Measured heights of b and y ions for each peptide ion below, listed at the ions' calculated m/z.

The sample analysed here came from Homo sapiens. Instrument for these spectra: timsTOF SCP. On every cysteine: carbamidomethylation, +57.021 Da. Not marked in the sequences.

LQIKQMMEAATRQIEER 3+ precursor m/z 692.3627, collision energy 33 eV
242.1499 31 b(2)+
304.1616 53 y(2)+
355.2340 61 b(3)+
433.2041 31 y(3)+
437.2379 40 b(7)++
537.2777 85 b(9)++
537.2885 65 y(9)++
611.3875 46 b(5)+
667.3301 44 y(11)++
674.3468 52 y(5)+
732.8503 55 y(12)++
742.4280 19 b(6)+
796.8796 52 y(13)++
860.9271 41 y(14)++
886.4633 50 b(15)++
917.4691 57 y(15)++
950.9846 36 b(16)++
1002.5111 100 b(8)+

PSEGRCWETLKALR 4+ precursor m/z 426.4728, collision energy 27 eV
288.2030 52 y(2)+
359.2401 71 y(3)+
487.3351 100 y(4)+
600.4191 54 y(5)+
687.2879 66 b(6)+
695.3746 29 y(11)++
701.4669 88 y(6)+
830.5094 54 y(7)+
873.3672 51 b(7)+
1002.4098 23 b(8)+

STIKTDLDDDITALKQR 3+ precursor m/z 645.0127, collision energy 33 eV
272.6819 15 y(4)++
302.1711 10 b(3)+
303.1775 22 y(2)+
308.2005 12 y(5)++
358.7243 25 y(6)++
415.2664 31 y(7)++
430.2660 21 b(4)+
431.2725 38 y(3)+
437.7295 12 b(8)++
472.7798 18 y(8)++
495.2429 21 b(9)++
530.2933 21 y(9)++
531.3137 15 b(5)+
544.3566 37 y(4)+
552.7564 23 b(10)++
587.8068 19 y(10)++
609.2985 15 b(11)++
615.3937 55 y(5)+
644.3488 34 y(11)++
646.3406 40 b(6)+
659.8223 18 b(12)++
701.8622 12 y(12)++
716.4413 100 y(6)+
752.3861 36 y(13)++
759.4247 33 b(7)+
816.4336 17 y(14)++
829.5254 17 y(7)+
872.9756 9 y(15)++
874.4517 11 b(8)+
944.5524 7 y(8)+
989.4786 6 b(9)+
1059.5793 6 y(9)+
1104.5055 11 b(10)+
1174.6062 15 y(10)+
1287.6903 9 y(11)+

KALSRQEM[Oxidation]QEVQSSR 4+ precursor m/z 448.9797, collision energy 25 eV
262.1510 40 y(2)+
349.1830 78 y(3)+
407.2325 76 b(7)++
417.2092 62 y(7)++
477.2416 63 y(4)+
480.7502 57 b(8)++
490.7269 49 y(8)++
544.7795 100 b(9)++
556.3566 57 b(5)+
576.3100 51 y(5)+
609.3008 76 b(10)++
658.8350 91 b(11)++

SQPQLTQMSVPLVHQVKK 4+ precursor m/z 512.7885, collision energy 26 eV
374.2762 52 y(3)+
474.8031 99 y(8)++
524.3373 99 y(9)++
554.2933 51 b(5)+
567.8533 100 y(10)++
633.3735 87 y(11)++
639.3937 86 y(5)+
655.3409 45 b(6)+
738.4621 47 y(6)+
747.9267 67 y(13)++
783.3995 10 b(7)+
804.4687 29 y(14)++
948.5989 97 y(8)+